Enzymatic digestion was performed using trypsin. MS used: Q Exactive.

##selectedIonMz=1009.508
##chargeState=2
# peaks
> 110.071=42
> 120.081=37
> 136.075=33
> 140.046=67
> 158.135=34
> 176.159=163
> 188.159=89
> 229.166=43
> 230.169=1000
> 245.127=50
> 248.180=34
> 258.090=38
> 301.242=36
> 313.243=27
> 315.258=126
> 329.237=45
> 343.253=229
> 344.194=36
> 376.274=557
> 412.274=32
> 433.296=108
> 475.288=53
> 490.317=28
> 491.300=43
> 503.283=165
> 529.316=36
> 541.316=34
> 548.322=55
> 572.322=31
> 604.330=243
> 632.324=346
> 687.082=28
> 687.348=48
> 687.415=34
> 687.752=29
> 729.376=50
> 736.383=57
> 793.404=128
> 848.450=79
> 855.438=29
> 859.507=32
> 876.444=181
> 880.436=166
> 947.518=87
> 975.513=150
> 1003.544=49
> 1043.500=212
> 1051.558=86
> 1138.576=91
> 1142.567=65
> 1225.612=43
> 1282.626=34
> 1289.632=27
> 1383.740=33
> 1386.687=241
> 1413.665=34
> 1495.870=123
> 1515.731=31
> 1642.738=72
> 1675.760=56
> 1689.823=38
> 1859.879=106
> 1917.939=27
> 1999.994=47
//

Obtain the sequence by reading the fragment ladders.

With a charge of 2+, the precursor at m/z 1009.508 amounts to 2017.001 Da as a neutral molecule.

The y-ion series, read from the C-terminus, with a start of 19.018 (water plus a proton):
y1 376.274: +357.256 = K(+229.16)
y2 491.300: +115.026 = possibly D
y3 548.322: +57.022 = G
y5 736.383: +188.061 = a gap, perhaps G + M, or S + T
y6 793.404: +57.021 = G
y7 880.436: +87.032 = S
y8 1043.500: +163.064 = Y
y9 1142.567: +99.067 = V
y10 1289.632: +147.065 = F
y11 1386.687: +97.055 = P
y12 1515.731: +129.044 = E
y13 1675.760: +160.029 = C(+57.02)
How far from the last y ion to MH+? 342.25 = L/I with the terminal +229.16

With a proton (1.007) as the starting point, the b ladder from the N-terminus reads:
b1 343.253: +342.246 = L/I with the terminal +229.16
b2 503.283: +160.030 = C(+57.02)
b3 632.324: +129.041 = E
b4 729.376: +97.052 = P
b5 876.444: +147.068 = F
b6 975.513: +99.069 = V
b7 1138.576: +163.063 = Y
b8 1225.612: +87.036 = S
b9 1282.626: +57.014 = G
b10 1413.665: +131.039 = M
b(n) 1642.738: +229.073 = a gap, perhaps D + N
Gap from the last b ion to MH+ - H2O: 357.26 = K(+229.16)

From b 1413.665, y 548.322 and the neutral mass: 57.03 = G

Sequence with mass gaps: (+229.16)-LC(+57.02)EPFVYSGMGG<115.026>K(+229.16). Each L may be isoleucine.

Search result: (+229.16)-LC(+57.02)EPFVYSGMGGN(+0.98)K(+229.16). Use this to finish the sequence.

115.026 = N(+0.98) (calculated 115.027)
The whole peptide comes to 2017.005 Da, against 2017.001 measured.

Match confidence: high
What each peak is:
  120.081 immonium F
  136.075 immonium Y
  230.169 cleaved tag
  245.127 internal-PF
  315.258 a1
  343.253 b1
  344.194 internal-PFV
  376.274 y1
  475.288 a2
  491.300 y2
  503.283 b2
  548.322 y3
  604.330 a3
  632.324 b3
  729.376 b4
  736.383 y5
  793.404 y6
  848.450 a5
  876.444 b5
  880.436 y7
  947.518 a6
  975.513 b6
  1043.500 y8
  1138.576 b7
  1142.567 y9
  1225.612 b8
  1282.626 b9
  1289.632 y10
  1386.687 y11
  1413.665 b10
  1515.731 y12
  1642.738 b13
  1675.760 y13